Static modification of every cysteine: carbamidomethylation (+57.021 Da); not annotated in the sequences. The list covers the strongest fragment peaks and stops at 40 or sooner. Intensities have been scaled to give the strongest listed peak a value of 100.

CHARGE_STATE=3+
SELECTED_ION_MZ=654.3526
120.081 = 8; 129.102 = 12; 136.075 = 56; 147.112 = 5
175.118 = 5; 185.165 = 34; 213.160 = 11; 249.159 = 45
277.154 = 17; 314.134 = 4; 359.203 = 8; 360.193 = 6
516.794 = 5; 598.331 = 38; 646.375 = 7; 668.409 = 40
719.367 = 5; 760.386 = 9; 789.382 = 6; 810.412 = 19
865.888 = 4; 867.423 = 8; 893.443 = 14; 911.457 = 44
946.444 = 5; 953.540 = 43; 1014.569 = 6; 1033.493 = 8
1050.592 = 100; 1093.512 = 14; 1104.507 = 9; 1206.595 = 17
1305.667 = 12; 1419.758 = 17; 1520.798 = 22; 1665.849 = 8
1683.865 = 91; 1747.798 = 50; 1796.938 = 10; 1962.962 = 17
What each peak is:
175.118: y1 +R
359.203: y3 +PS
668.409: y6 +PLV
953.540: y9 +PST
1050.592: y10 +P
598.331: b5
810.412: b7 +PD
911.457: b8 +T
516.794: y10-H2O^2
893.443: b8-H2O
314.134: int. PDT
Leading candidate: DRNVIPDTPPSTPLVPSR
Probability correct: 90%
Share of listed intensity explained: 38% | Bonds covered: 7 of 17 | Protein match: A-kinase anchor protein 11 (AKAP11, Q9UKA4) | Position in protein: 1093-1110 | Species: Homo sapiens | Measured neutral mass: 1960.036 Da

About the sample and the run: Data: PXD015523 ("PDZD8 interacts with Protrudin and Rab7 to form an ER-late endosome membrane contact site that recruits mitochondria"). Sample: Homo sapiens. Sample conditions: strain: HCT116; material: cells; treatment: DSP crosslinking; extract: immunoprecipitation, on-bead tryptic digest. For digestion, trypsin was used. Analysis was carried out on Q Exactive Plus. Peaks come from MaxQuant's processed lists, in which most multiply charged fragments are given as 1+.